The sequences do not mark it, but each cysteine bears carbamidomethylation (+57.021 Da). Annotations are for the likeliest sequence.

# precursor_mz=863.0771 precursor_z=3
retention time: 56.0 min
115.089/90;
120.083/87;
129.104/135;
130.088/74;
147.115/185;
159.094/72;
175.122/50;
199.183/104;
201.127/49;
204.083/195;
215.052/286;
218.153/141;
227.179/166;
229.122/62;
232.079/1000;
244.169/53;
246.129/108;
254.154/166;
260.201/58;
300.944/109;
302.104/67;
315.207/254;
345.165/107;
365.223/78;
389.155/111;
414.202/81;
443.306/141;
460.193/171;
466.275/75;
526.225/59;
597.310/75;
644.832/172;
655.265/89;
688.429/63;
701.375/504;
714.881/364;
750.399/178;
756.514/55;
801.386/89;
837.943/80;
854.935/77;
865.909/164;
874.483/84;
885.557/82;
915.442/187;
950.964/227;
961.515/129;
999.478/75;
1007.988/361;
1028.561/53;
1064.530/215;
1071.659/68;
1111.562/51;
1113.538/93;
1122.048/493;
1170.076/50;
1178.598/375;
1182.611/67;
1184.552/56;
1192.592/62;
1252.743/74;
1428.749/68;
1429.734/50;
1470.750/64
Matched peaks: y1 +K 147.12 | y2 +A 218.15 | y3 +F 365.22 | y4 +T 466.28 | y5 +M 597.31 | y10 1184.55 | y13^2 +FNR 801.39 | y14^2 +E 865.91 | y15^2 +V 915.44 | y16^2 +A 950.96 | y17^2 +N 1007.99 | y18^2 +L 1064.53 | y19^2 +D 1122.05 | y20^2 +I 1178.60 | b2 +AC 232.08 | b3 +I 345.17 | b4 +D 460.19 | y1-18 129.10 | y1-17 130.09 | y2-17 201.13 | y17-17^2 999.48 | y19-17^2 1113.54 | y20-17^2 1170.08 | a2 204.08 | internal ID 229.12 | internal CID 389.16 | internal DLNA 414.20 | immonium F 120.08
Possible identities:
1) ACIDLNAVEFNRPMEETMTFAK: high
Calculated mass: 2586.1917 Da
Precursor error: +6.9 ppm
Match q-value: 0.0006
Order not shown by the fragments: A1-C2, F10-R12, P13-T17

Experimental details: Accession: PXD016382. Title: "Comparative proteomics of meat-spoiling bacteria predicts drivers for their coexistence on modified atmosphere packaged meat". The sample: material: bacterial cells; medium: meat simulation medium; time: exponential growth phase. Digest: trypsin. The peptide ions were fragmented by HCD; the mass spectrometer was Q Exactive HF-X.